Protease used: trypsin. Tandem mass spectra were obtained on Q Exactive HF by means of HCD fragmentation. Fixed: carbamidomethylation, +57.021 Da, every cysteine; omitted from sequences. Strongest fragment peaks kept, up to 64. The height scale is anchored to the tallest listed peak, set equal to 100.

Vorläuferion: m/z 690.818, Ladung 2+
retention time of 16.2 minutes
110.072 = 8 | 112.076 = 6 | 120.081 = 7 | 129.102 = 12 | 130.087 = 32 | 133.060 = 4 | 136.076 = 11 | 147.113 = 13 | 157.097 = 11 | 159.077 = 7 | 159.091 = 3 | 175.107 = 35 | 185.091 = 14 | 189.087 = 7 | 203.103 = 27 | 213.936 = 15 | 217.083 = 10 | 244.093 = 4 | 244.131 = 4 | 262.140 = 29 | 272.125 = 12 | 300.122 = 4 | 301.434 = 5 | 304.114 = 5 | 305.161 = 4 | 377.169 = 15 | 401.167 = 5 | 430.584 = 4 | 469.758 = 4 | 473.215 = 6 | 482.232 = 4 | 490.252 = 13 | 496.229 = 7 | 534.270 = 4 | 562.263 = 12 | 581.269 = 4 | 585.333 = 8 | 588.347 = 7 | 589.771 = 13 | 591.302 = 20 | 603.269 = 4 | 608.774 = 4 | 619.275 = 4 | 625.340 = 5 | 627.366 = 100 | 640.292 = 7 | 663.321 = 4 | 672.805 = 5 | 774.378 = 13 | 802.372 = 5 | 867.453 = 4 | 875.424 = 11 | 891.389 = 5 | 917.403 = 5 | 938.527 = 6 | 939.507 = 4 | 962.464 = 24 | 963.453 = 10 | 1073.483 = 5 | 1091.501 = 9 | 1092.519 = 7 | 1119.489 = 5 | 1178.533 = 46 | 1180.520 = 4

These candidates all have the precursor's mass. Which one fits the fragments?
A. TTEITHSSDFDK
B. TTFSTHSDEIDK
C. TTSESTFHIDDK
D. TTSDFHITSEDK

Chosen: C (TTSESTFHIDDK).

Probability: 99%
Assignments: 147.113 (y1+); 262.140 (y2+); 377.169 (y3+); 490.252 (y4+); 774.378 (y6+); 875.424 (y7+); 962.464 (y8+); 1091.501 (y9+); 1178.533 (y10+); 589.771 (y10++); 640.292 (y11++); 203.103 (b2+); 891.389 (b8+); 1119.489 (b10+); 129.102 (y1-H2O+); 130.087 (y1-NH3+); 244.131 (y2-H2O+); 1073.483 (y9-H2O+); 185.091 (b2-H2O+); 272.125 (b3-H2O+); 401.167 (b4-H2O+); 175.107 (a2+); 189.087 (int. TS); 217.083 (int. SE); 304.114 (int. SES); 473.215 (int. STFH); 110.072 (H immonium); 120.081 (F immonium)